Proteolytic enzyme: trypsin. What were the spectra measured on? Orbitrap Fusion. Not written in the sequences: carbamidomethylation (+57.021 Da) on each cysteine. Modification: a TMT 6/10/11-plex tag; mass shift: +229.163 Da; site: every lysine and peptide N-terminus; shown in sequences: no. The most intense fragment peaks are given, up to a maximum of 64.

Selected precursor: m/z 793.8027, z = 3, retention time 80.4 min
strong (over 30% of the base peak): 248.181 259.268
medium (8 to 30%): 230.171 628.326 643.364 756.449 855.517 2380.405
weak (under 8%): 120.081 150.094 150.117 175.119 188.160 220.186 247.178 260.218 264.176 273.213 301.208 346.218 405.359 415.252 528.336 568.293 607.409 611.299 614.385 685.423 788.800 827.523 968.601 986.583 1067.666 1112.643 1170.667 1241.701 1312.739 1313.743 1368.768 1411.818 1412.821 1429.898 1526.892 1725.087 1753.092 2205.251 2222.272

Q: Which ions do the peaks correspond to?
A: 175.119 [y1 +R]; 628.326 [y5]; 1170.667 [y8 +NAK]; 1241.701 [y9 +A]; 1312.739 [y10 +A]; 1411.818 [y11 +V]; 301.208 [b1 +A]; 415.252 [b2 +N]; 528.336 [b3 +L]; 643.364 [b4 +D]; 756.449 [b5 +L]; 855.517 [b6 +V]; 968.601 [b7 +L]; 1067.666 [b8 +V]; 611.299 [y5-NH3]; 273.213 [a1]; 827.523 [a6]; 614.385 [internal ANAK]; 230.171 [intact tag]

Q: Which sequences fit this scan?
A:
1) ANLDLVLVAANAKPPVCR, very strong

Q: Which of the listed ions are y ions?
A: y1, y5, y8, y9, y10 and y11.